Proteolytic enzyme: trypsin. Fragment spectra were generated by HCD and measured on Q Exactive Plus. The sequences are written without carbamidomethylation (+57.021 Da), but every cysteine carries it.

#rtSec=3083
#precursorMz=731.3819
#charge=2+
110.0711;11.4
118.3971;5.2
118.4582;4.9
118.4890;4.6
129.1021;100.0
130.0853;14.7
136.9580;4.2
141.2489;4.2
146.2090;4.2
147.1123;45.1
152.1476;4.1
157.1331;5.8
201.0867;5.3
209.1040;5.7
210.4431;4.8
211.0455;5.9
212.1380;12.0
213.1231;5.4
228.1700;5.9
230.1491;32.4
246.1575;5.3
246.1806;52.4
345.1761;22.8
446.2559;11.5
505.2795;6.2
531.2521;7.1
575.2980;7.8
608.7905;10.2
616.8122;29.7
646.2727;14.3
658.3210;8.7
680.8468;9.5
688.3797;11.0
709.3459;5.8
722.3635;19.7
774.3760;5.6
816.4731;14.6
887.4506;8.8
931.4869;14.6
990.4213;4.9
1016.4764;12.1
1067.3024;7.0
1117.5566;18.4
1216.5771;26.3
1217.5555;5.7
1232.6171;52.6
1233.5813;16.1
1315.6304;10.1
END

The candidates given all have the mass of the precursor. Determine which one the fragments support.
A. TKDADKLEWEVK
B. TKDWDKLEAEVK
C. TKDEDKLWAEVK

B (TKDWDKLEAEVK). Number of matched b and y ions: 11 for A, 19 for B and 12 for C.

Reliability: almost certain
Fragment assignments: 129.1021 y1-H2O; 130.0853 y1-NH3; 147.1123 y1; 201.0867 internal-EA; 212.1380 b2-H2O; 213.1231 b2-NH3; 228.1700 y2-H2O; 230.1491 b2; 246.1806 y2; 345.1761 b3; 446.2559 y4; 531.2521 b4; 575.2980 y5; 608.7905 b10++; 616.8122 y10++; 646.2727 b5; 658.3210 b11++; 680.8468 y11++; 688.3797 y6; 722.3635 prec-H2O++; 774.3760 b6; 816.4731 y7; 887.4506 b7; 931.4869 y8; 1016.4764 b8; 1117.5566 y9; 1216.5771 b10; 1232.6171 y10; 1315.6304 b11